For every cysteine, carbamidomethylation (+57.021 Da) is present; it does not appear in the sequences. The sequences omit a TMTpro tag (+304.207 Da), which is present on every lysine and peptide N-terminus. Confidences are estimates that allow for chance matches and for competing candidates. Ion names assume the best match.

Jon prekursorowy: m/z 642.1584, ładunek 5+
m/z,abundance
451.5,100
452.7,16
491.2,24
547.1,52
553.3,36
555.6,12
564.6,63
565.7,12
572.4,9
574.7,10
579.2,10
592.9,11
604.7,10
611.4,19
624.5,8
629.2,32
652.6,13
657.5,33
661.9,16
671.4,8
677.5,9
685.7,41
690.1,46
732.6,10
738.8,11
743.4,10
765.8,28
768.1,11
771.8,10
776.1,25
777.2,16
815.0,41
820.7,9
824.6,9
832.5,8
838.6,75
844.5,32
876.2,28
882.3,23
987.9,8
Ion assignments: y1 +K at 451.5 | y2 +I at 564.6 | y3 +L at 677.5 | y10(2+) at 690.1 | y12(2+) +GD at 776.1 | y15(3+) +EDK at 743.4 | y17(3+) +NT at 815.0 | b3 +EAF at 652.6 | b4 +L at 765.8 | a3 at 624.5 | y1 isotope at 452.7 | y2 isotope at 565.7
Putative IDs:
1) EAFLNTEDKGDSLDSVEALIK	0.99
Precursor error: +0.5 ppm | Source protein: Spectrin alpha chain, non-erythrocytic 1 (Sptan1, P16546) | Position in protein: 1465-1485 | Taxon: Mus musculus

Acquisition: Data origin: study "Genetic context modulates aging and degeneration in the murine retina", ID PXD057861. Sample from Mus musculus. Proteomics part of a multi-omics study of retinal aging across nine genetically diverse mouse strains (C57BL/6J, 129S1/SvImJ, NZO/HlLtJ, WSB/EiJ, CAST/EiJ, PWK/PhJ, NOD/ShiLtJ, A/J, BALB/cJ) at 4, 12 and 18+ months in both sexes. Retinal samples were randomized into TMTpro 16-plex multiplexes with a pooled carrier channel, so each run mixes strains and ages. The sample: material: retina; mixed conditions: nine mouse strains at 4, 12 and 18 months, both sexes, plus pooled carrier channel. Proteins were cut into peptides with trypsin. Which instrument and fragmentation? Orbitrap Eclipse and CID. Low-resolution MS/MS; allow 0.5 m/z on fragment masses.